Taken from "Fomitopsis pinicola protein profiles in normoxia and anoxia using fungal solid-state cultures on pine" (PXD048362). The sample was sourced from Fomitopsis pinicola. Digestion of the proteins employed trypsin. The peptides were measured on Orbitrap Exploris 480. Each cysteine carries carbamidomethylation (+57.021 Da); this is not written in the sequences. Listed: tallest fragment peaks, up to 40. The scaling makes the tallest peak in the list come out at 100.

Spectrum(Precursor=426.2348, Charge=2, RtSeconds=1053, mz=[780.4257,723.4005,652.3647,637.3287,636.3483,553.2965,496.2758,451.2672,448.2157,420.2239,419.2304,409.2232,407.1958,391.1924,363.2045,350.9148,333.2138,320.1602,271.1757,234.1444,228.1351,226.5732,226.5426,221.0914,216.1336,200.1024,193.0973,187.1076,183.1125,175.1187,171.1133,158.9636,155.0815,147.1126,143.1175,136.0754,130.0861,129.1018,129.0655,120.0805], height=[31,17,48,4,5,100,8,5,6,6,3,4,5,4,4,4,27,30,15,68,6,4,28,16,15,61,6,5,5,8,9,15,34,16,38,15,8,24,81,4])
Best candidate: AGAVGYVSK (confidence 99%)
Mods: none | Elemental formula: C38H62N10O12 | Theoretical neutral mass: 850.4549 Da | Precursor error: +0.2 ppm | Intensity explained: 80% | From protein: ATP citrate synthase (FOMPIDRAFT_1136654, S8F2S2) | Measured neutral mass: 850.455 Da | Order not shown by the fragments: none
Labelled peaks: b2 at 129.0655, y1-H2O at 129.1018, y1-NH3 at 130.0861, Imm-Y at 136.0754, internal AV-CO at 143.1175, y1 at 147.1126, internal AV at 171.1133, internal VS at 187.1076, internal GY-CO at 193.0973, b3 at 200.1024, y2-H2O at 216.1336, internal GY at 221.0914, internal GAV at 228.1351, y2 at 234.1444, internal VGY at 320.1602, y3 at 333.2138, internal VGYV at 419.2304, y4 at 496.2758, y5 at 553.2965, y6 at 652.3647, y7 at 723.4005, y8 at 780.4257